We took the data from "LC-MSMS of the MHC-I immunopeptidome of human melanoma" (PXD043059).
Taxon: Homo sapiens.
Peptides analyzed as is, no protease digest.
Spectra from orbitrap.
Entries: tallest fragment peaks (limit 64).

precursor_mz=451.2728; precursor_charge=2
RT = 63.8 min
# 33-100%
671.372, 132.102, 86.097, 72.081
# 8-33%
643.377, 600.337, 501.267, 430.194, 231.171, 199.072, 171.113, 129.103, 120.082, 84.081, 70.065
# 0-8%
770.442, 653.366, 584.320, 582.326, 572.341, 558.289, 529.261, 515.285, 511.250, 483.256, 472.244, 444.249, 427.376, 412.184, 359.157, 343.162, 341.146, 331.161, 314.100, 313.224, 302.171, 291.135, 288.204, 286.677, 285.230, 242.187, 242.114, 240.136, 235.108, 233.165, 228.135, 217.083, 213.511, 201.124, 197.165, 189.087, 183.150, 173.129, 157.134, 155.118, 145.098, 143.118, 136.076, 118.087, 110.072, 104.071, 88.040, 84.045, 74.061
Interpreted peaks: 132.102 y1 +L, 231.171 y2 +V, 242.187 b2 +KL, 444.249 b4 +SD, 501.267 b5 +G, 600.337 b6 +V, 671.372 b7 +A, 770.442 b8 +V, 483.256 b5-H2O, 582.326 b6-H2O, 653.366 b7-H2O, 572.341 a6, 643.377 a7, 143.118 internal-VA-CO, 171.113 internal-VA, 173.129 internal-LS-CO, 201.124 internal-LS, 228.135 internal-GVA, 343.162 internal-DGVA, 359.157 internal-SDGV, 72.081 immonium V, 84.081 immonium K-NH3, 86.097 immonium L/I, 88.040 immonium D
Suggested sequence: KLSDGVAVL
Chance of being right: 0.99
Elemental formula: C40H72N10O13 | Calculated monoisotopic mass: 900.5280 Da | Intensity explained: 68% | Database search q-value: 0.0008 | From protein: 60 kDa heat shock protein, mitochondrial (HSPD1, P10809) | Residues: 396-404